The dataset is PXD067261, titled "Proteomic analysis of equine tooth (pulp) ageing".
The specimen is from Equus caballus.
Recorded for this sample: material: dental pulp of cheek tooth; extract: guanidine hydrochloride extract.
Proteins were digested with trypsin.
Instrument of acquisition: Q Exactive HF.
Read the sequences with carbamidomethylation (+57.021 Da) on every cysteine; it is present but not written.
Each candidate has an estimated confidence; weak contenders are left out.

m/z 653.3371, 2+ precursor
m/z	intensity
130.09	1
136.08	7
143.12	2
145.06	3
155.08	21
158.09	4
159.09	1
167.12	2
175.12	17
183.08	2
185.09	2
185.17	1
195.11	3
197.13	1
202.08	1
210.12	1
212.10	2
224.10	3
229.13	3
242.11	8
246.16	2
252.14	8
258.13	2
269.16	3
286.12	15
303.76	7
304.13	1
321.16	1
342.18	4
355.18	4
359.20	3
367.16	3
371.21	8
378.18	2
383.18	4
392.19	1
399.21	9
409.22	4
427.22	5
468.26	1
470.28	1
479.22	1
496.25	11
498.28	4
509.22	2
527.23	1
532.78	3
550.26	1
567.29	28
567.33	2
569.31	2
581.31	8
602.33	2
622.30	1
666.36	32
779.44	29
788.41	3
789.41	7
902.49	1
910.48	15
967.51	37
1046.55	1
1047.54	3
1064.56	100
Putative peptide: SGPPGMLVASYAR
Conf.: 99%
Modified residues: none; Precursor mass error: +3.8 ppm; Matched intensity: 85%; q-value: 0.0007; Measured neutral mass: 1304.660 Da; Specificity: one end was not made by the enzyme; Order not fixed by the main ion series: S1-G2
Explained peaks:
| m/z | ion |
|---|---|
| 136.08 | imm. Y |
| 145.06 | b2 |
| 155.08 | internal GP |
| 158.09 | y1-NH3 |
| 167.12 | internal PP-CO |
| 175.12 | y1 |
| 195.11 | internal PP |
| 224.10 | b3-H2O |
| 229.13 | y2-NH3 |
| 242.11 | b3 |
| 246.16 | y2 |
| 252.14 | internal GPP |
| 286.12 | internal PGM |
| 321.16 | b4-H2O |
| 378.18 | b5-H2O |
| 383.18 | internal PPGM |
| 392.19 | y3-NH3 |
| 399.21 | internal PGML |
| 409.22 | y3 |
| 479.22 | y4-NH3 |
| 496.25 | y4 |
| 498.28 | internal PGMLV |
| 509.22 | b6-H2O |
| 527.23 | b6 |
| 532.78 | y10++ |
| 550.26 | y5-NH3 |
| 567.29 | y5 |
| 569.31 | internal PGMLVA |
| 581.31 | y11++ |
| 622.30 | b7-H2O |
| 666.36 | y6 |
| 779.44 | y7 |
| 910.48 | y8 |
| 967.51 | y9 |
| 1046.55 | y10-H2O |
| 1047.54 | y10-NH3 |
| 1064.56 | y10 |